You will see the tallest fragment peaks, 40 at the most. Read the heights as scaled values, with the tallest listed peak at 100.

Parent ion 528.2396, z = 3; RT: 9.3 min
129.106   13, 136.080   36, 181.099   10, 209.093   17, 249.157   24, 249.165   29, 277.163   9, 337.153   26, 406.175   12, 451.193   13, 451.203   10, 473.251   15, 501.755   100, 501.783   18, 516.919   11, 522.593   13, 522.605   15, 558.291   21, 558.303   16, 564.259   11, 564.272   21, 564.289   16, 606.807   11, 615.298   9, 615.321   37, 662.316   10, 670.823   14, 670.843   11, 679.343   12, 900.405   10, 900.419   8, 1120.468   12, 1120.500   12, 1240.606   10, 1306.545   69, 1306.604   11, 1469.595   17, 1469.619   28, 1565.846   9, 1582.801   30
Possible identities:
- IYGEGYSNAHESKQ - fairly high
Formula: C68H99N19O25 | Mass error: -5.7 ppm | Intensity explained: 21% | Bond coverage: 4 of 13 | From protein: Synaptogyrin-2 (SYNGR2, O43760) | Residues: 43-56 | Protein's organism: Homo sapiens | Order taken from the database: G3-E4, G5-Y6, S7-Q14
Ions assigned:
129.106   13 ?, 136.080   36 ?, 181.099   10 ?, 209.093   17 ?, 249.157   24 a2+, 249.165   29 ?, 277.163   9 b2+, 337.153   26 ?, 406.175   12 ?, 451.193   13 ?, 451.203   10 ?, 473.251   15 y4-H2O+, 501.755   100 ?, 501.783   18 ?, 516.919   11 ?, 522.593   13 ?, 522.605   15 ?, 558.291   21 ?, 558.303   16 ?, 564.259   11 ?, 564.272   21 ?, 564.289   16 ?, 606.807   11 ?, 615.298   9 ?, 615.321   37 ?, 662.316   10 ?, 670.823   14 ?, 670.843   11 ?, 679.343   12 ?, 900.405   10 ?, 900.419   8 y8+, 1120.468   12 ?, 1120.500   12 y10+, 1240.606   10 ?, 1306.545   69 y12+, 1306.604   11 ?, 1469.595   17 ?, 1469.619   28 y13+, 1565.846   9 ?, 1582.801   30 ?

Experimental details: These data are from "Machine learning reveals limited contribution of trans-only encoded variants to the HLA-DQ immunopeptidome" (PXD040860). Origin (species): Homo sapiens. Conditions of this sample: run type: fraction series; strain: IHW09090; material: HLA-homozygous B lymphoblastoid cells; medium: RPMI with 15% fetal bovine serum and sodium pyruvate; extract: HLA-DQ-bound peptides (SPVL3 antibody affinity eluate); fraction: RP-HPLC fraction 15. A protease was not used on the sample before the peptides were measured. The data come from TripleTOF 5600.